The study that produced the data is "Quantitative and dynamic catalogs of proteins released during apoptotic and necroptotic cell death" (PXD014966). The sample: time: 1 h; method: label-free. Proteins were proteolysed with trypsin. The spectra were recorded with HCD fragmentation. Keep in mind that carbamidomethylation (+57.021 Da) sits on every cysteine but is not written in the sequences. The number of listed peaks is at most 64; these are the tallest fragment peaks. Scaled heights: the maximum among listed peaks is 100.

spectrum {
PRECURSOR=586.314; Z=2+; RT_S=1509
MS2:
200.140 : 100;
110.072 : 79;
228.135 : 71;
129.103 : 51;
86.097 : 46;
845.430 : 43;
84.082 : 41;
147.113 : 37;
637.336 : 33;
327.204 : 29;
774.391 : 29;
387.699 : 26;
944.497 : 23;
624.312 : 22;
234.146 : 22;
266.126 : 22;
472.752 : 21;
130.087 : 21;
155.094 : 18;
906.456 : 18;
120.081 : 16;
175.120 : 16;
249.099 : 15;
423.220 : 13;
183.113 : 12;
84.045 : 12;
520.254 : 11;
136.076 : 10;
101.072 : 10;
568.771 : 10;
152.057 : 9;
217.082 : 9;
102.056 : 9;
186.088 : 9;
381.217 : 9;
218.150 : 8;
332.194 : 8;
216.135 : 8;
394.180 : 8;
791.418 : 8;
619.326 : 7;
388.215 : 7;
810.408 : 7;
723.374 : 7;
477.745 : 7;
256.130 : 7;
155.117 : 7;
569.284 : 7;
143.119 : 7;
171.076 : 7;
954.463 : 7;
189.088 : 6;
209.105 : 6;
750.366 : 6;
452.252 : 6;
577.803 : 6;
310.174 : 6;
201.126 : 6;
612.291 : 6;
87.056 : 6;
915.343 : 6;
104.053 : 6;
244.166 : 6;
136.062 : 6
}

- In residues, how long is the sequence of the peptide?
  11 residues long.

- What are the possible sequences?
  #1 NLVAHGQAFSK (prob. 0.99)

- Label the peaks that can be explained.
  a2	200.140
Imm-H	110.072
b2	228.135
y1-H2O	129.103
Imm-L/I	86.097
y8	845.430
Imm-K-NH3	84.082
y1	147.113
y6	637.336
b3	327.204
y7	774.391
y7^2	387.699
y9	944.497
y2	234.146
internal AHG	266.126
y9^2	472.752
y1-NH3	130.087
Imm-F	120.081
y8^2	423.220
Imm-Q-NH3	84.045
Imm-Q	101.072
internal GQ	186.088
y3	381.217
y2-H2O	216.135
b8	791.418
y6-H2O	619.326
internal AH	209.105
y4	452.252
precursor-NH3^2	577.803
b3-NH3	310.174
a1	87.056

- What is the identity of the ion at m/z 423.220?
  The peak at m/z 423.220 is assigned to y8^2, which represents the last 8 residues (AHGQAFSK), charge 2+.

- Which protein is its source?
  Armadillo repeat-containing protein 6 (ARMC6, Q6NXE6), residues 440 to 450.

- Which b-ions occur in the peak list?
  b2, b3 and b8.